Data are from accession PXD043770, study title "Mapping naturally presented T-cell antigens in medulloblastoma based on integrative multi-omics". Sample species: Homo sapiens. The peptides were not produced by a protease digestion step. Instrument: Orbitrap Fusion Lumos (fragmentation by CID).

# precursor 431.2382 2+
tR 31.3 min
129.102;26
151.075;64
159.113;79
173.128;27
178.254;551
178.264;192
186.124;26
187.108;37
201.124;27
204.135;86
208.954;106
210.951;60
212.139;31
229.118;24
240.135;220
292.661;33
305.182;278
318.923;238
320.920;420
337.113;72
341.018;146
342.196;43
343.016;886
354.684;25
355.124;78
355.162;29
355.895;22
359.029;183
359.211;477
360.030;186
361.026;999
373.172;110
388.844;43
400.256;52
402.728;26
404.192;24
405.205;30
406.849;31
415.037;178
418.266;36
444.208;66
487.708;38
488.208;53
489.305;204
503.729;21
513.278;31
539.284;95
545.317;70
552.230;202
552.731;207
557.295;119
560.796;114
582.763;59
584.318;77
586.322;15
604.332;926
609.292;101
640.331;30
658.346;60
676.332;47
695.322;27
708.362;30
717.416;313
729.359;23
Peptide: GSIDAITGK
Estimated confidence: firm, 99%
Molecular formula: C36H64N10O14
Monoisotopic mass: 860.4603 Da
Precursor mass error: +1.7 ppm
Bond coverage: 7 of 8
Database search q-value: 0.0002
Organism: Homo sapiens
Observed mass: 860.462 Da
Peak identities:
129.102;26 <y1-H2O>
151.075;64 <n/a>
159.113;79 <n/a>
173.128;27 <n/a>
178.254;551 <n/a>
178.264;192 <n/a>
186.124;26 <y2-H2O>
187.108;37 <y2-NH3>
201.124;27 <y4-NH3++>
204.135;86 <y2>
208.954;106 <n/a>
210.951;60 <n/a>
212.139;31 <n/a>
229.118;24 <n/a>
240.135;220 <b3-H2O>
292.661;33 <n/a>
305.182;278 <y3>
318.923;238 <n/a>
320.920;420 <n/a>
337.113;72 <n/a>
341.018;146 <n/a>
342.196;43 <n/a>
343.016;886 <n/a>
354.684;25 <n/a>
355.124;78 <n/a>
355.162;29 <b4-H2O>
355.895;22 <n/a>
359.029;183 <n/a>
359.211;477 <y7++>
360.030;186 <n/a>
361.026;999 <n/a>
373.172;110 <b4>
388.844;43 <n/a>
400.256;52 <y4-H2O>
402.728;26 <y8++>
404.192;24 <n/a>
405.205;30 <n/a>
406.849;31 <n/a>
415.037;178 <n/a>
418.266;36 <y4>
444.208;66 <b5>
487.708;38 <n/a>
488.208;53 <n/a>
489.305;204 <y5>
503.729;21 <n/a>
513.278;31 <n/a>
539.284;95 <b6-H2O>
545.317;70 <n/a>
552.230;202 <n/a>
552.731;207 <n/a>
557.295;119 <b6>
560.796;114 <n/a>
582.763;59 <n/a>
584.318;77 <n/a>
586.322;15 <y6-H2O>
604.332;926 <y6>
609.292;101 <n/a>
640.331;30 <b7-H2O>
658.346;60 <b7>
676.332;47 <n/a>
695.322;27 <n/a>
708.362;30 <n/a>
717.416;313 <y7>
729.359;23 <n/a>